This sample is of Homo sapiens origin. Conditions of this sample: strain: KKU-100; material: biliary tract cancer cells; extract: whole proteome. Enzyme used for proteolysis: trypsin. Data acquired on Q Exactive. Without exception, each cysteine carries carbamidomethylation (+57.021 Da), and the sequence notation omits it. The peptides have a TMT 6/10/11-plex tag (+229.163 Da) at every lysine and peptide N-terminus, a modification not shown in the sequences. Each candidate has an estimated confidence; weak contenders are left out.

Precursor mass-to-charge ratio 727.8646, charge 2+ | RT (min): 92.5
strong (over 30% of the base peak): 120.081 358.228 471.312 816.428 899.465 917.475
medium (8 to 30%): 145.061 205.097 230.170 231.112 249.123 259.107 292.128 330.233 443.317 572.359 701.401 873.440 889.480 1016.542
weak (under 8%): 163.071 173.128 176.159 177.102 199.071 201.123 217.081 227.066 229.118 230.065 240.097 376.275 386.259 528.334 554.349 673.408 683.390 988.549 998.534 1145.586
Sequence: QITEDTVEFGS
Confidence: high, 99%
Other possibilities: none close
Theoretical neutral mass: 1453.7139 Da | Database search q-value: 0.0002 | Protein match: ATP-binding cassette sub-family D member 3 (ABCD3, P28288) | Species: Homo sapiens | Observed mass: 1453.715 Da | Order not fixed by the main ion series: G10-S11
Peak identities:
120.081: imm(F)
145.061: y2-H2O
163.071: y2
173.128: TV-CO internal
177.102: FG-CO internal
199.071: DT-H2O internal
201.123: TV internal
205.097: FG internal
217.081: DT internal
229.118: VE internal
230.170: intact tag
292.128: y3-H2O
330.233: a1
358.228: b1
443.317: a2
471.312: b2
554.349: b3-H2O
572.359: b3
673.408: a4
683.390: b4-H2O
701.401: b4
816.428: b5
889.480: a6
899.465: b6-H2O
917.475: b6
988.549: a7
998.534: b7-H2O
1016.542: b7
1145.586: b8